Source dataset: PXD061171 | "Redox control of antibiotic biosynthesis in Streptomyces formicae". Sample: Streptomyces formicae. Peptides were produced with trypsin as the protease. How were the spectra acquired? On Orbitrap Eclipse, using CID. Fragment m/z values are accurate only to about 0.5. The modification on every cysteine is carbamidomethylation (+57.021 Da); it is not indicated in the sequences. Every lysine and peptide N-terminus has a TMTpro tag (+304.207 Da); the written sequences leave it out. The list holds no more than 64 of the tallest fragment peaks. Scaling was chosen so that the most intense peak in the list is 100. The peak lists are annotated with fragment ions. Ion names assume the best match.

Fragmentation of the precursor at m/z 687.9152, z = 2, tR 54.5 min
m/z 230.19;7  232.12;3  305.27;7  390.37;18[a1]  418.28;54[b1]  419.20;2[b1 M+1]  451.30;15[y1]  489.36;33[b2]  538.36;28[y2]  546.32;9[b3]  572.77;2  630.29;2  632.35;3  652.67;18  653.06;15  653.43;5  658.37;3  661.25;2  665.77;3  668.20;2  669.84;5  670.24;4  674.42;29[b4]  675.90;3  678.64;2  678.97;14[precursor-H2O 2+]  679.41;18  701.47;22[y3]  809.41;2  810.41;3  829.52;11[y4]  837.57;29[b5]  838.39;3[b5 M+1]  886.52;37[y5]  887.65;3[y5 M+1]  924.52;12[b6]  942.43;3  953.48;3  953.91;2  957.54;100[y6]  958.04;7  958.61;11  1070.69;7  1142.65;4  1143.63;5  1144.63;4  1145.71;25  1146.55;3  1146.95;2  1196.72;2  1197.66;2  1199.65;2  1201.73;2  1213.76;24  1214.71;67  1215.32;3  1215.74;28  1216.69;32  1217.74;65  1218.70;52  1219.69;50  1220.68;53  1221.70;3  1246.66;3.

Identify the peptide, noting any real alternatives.
IAGQYSK
Match confidence: 99%

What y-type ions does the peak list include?
y1, y2, y3, y4, y5 and y6.

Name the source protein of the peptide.
Phospho-2-dehydro-3-deoxyheptonate aldolase (KY5_2099c, A0A291Q6K7), residues 149 to 155; number of other genes with the same peptide: 1.

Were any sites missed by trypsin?
Missed sites: 0.